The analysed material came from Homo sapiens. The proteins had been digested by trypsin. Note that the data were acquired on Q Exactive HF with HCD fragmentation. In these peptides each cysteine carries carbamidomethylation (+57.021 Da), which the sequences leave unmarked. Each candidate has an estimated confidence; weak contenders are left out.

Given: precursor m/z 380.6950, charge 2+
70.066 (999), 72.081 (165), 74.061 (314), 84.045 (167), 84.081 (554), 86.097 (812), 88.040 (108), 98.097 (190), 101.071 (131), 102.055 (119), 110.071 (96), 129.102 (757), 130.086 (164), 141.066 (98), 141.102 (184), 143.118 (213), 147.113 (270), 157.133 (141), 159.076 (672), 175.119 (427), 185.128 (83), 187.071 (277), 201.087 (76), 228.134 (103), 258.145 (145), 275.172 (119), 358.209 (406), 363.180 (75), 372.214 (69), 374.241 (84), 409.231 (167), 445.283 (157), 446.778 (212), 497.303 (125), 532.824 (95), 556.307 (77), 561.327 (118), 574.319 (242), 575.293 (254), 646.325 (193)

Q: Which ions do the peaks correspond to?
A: 147.113 y1, 275.172 y2, 374.241 y3, 445.283 y4, 574.319 y5, 187.071 b2, 129.102 y1-18, 130.086 y1-17, 258.145 y2-17, 556.307 y5-18, 88.040 a1, 159.076 a2, 72.081 imm. V, 84.045 imm. E-18, 84.081 imm. K-17, 101.071 imm. Q, 102.055 imm. E

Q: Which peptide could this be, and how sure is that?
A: DAEAVQK - 98%

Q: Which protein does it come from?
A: Mitochondrial import receptor subunit TOM20 homolog (TOMM20, Q15388), residues 62 to 68.

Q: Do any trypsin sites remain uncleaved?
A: None were missed.

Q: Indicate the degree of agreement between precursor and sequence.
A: Referenced to the computed m/z of 380.6954, the error is -1.1 ppm.

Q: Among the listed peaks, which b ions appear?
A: b2.